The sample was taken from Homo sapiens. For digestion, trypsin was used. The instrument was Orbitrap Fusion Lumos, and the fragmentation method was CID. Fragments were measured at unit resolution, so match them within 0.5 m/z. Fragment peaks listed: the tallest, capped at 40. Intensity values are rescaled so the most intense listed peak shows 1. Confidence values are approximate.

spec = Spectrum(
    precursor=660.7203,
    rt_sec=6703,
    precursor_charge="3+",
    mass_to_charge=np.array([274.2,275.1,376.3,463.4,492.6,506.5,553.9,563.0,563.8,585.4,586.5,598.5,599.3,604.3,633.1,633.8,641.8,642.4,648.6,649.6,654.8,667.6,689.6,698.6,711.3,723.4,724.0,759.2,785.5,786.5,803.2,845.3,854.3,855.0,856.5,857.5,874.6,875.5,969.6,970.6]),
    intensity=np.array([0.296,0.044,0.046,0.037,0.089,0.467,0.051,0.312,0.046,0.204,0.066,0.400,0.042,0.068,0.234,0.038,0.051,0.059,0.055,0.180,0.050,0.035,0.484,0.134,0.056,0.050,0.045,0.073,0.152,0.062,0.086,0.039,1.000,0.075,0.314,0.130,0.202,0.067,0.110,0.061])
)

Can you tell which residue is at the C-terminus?
Residue: arginine (R).

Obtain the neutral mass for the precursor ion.
Take the m/z, subtract 1.00728, multiply what remains by 3, and you get 1979.139 Da.

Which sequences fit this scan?
[+229.1629]-LTPLGYHLASLPVDVR (confidence 0.99)

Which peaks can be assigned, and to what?
854.3	b14 2+
689.6	b11-H2O 2+
506.5	b7 2+
598.5	b9 2+
856.5	y8
563.0	b8 2+
274.2	y2
633.1	b10-H2O 2+
585.4	y5
874.6	b6
785.5	y7
698.6	b11 2+
857.5	y8 isotope
969.6	y9
875.5	b6 isotope
586.5	y5 isotope
786.5	y7 isotope
970.6	y9 isotope
641.8	b10 2+

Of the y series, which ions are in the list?
y2, y5, y7, y8 and y9.

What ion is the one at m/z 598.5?
Ion b9 2+ is the peak at m/z 598.5: the first 9 residues (LTPLGYHLA), charge 2+.

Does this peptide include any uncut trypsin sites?
There are none.

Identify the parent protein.
Putative ATP-dependent RNA helicase DHX57 (DHX57, Q6P158), residues 1052 to 1067.